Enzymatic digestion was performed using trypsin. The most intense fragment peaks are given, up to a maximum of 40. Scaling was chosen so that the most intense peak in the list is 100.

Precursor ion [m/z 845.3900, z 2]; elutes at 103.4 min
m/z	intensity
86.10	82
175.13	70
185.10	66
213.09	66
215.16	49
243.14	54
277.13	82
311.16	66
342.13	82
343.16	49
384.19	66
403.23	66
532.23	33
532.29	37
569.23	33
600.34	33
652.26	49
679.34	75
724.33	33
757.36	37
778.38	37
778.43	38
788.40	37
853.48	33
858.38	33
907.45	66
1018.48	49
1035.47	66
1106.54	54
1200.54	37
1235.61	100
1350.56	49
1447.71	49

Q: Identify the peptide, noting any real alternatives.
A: IEPDEAQEVFELDR
Probability: 99%
Close rivals: none

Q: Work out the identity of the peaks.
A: [(403.23, "y_3"), (679.34, "y_5"), (778.43, "y_6"), (907.45, "y_7"), (1106.54, "y_9"), (1235.61, "y_10"), (1447.71, "y_12"), (724.33, "y_12 2+"), (243.14, "b_2"), (1018.48, "y_8-NH3"), (342.13, "int. EPD")]

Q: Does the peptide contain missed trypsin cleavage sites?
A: Count: 0.

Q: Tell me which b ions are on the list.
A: b2.

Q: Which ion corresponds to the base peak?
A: The ion observed at m/z 1235.61 is y_10. It represents the last 10 residues (EAQEVFELDR), charge 1+.

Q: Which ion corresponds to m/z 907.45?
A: Peak at m/z 907.45, assigned y_7: the last 7 residues (EVFELDR), charge 1+.